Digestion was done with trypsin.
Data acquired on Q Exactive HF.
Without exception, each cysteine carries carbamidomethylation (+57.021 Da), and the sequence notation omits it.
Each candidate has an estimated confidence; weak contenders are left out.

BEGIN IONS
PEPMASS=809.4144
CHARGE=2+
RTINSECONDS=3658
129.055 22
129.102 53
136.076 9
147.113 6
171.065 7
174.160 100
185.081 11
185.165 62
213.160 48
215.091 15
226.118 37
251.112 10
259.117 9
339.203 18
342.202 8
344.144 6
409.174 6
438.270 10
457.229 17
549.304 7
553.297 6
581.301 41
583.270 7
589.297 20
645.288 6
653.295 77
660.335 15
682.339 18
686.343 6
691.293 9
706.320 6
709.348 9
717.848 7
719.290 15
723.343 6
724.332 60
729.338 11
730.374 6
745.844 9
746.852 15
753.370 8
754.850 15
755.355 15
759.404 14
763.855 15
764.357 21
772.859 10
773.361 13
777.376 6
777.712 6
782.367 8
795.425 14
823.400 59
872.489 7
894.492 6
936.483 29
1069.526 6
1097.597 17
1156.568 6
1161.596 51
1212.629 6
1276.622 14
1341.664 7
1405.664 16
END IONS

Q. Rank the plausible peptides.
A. LVEDPQIVAPFM(ox)DK
Match probability: 99%
Other possibilities: n/a

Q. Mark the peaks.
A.
| m/z | ion |
|---|---|
| 129.10 | y1-18 |
| 147.11 | y1 |
| 185.17 | a2 |
| 213.16 | b2 |
| 226.12 | int. PQ |
| 339.20 | int. PQI |
| 342.20 | b3 |
| 344.14 | int. VED |
| 409.17 | y3 |
| 438.27 | int. PQIV |
| 457.23 | b4 |
| 549.30 | y10-64^2 |
| 581.30 | y10^2 |
| 589.30 | y5-64 |
| 653.30 | y5 |
| 660.34 | y6-64 |
| 682.34 | b6 |
| 706.32 | y6-18 |
| 724.33 | y6 |
| 759.40 | y7-64 |
| 795.43 | b7 |
| 823.40 | y7 |
| 872.49 | y8-64 |
| 894.49 | b8 |
| 936.48 | y8 |
| 1097.60 | y10-64 |
| 1161.60 | y10 |
| 1212.63 | y11-64 |
| 1276.62 | y11 |
| 1341.66 | y12-64 |
| 1405.66 | y12 |

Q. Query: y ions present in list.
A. y1, y3, y5, y6, y7, y8, y10, y11 and y12.

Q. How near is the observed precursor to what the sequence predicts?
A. The theoretical value, m/z 809.4133, yields a relative error of +1.4 ppm.

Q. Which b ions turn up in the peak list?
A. b2, b3, b4, b6, b7 and b8.